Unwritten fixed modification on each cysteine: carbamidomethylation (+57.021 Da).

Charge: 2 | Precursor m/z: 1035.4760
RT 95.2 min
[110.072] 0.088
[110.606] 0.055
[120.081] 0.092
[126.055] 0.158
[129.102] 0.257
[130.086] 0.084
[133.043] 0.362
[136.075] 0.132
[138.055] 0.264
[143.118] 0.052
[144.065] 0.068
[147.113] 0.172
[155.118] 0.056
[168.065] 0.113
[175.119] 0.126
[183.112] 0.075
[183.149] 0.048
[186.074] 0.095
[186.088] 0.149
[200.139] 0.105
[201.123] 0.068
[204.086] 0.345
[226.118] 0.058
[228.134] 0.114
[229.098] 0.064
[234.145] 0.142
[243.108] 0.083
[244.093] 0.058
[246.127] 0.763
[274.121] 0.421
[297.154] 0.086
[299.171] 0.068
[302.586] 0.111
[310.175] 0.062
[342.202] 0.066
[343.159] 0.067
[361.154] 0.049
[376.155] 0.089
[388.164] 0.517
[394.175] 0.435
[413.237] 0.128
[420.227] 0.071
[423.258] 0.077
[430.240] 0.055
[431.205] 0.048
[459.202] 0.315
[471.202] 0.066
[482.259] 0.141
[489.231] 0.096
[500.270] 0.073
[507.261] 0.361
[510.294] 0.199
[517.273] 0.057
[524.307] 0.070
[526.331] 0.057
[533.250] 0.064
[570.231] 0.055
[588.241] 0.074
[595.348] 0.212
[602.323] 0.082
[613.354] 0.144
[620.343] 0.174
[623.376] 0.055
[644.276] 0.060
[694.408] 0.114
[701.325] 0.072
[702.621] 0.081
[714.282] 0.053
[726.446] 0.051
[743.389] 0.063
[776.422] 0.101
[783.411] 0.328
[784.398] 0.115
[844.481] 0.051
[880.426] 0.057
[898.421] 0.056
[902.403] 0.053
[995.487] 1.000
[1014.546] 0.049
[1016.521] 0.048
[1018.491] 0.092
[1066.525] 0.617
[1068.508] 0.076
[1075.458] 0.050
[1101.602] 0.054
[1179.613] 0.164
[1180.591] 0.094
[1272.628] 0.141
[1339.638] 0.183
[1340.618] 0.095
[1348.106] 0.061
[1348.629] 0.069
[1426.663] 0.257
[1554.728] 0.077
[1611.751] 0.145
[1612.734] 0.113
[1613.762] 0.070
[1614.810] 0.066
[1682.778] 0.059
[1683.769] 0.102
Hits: {"CINAGQSCIAPDYLLCSK": 0.99}
Modified residues: only the fixed ones | Elemental formula: C86H140N24O29S3 | Calculated monoisotopic mass: 2068.9380 Da | Precursor mass error: -0.3 ppm | Bond coverage: 15 of 17 | Source protein: Aldehyde dehydrogenase (GEV33_008503, A0A8J6HGH9) | Species: Tenebrio molitor | Measured neutral mass: 2068.937 Da
Ion assignments: y1-H2O (129.102); y1-NH3 (130.086); a1 (133.043); immonium Y (136.075); y1 (147.113); int(NA) (186.088); int(IN-CO) (200.139); int(IN) (228.134); y2 (234.145); int(NAG) (243.108); a2 (246.127); b2 (274.121); int(INA) (299.171); int(SCI) (361.154); b3 (388.164); y3 (394.175); a4 (431.205); b4 (459.202); int(PDYL) (489.231); y4 (507.261); y5 (620.343); b6 (644.276); b7-NH3 (714.282); y6 (783.411); y7-H2O (880.426); y8 (995.487); y9 (1066.525); b10 (1075.458); y10 (1179.613); y11 (1339.638); y12 (1426.663); y13 (1554.728); y14 (1611.751); y15 (1682.778); y15 13C (1683.769)

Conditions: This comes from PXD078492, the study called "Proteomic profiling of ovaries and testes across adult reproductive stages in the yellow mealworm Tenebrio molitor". Sample: Tenebrio molitor. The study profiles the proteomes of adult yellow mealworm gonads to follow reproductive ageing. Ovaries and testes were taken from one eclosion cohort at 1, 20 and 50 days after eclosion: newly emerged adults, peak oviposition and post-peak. Gonad proteins digested to peptides; EASY-nLC 1200 with C18 trap and 15 cm analytical column, 120-min gradient, Q Exactive HF, data-dependent acquisition. Sample conditions: material: ovary; time: 1 days post-eclosion. Digestion protease: trypsin. Spectra were acquired by HCD fragmentation; the instrument was Q Exactive HF.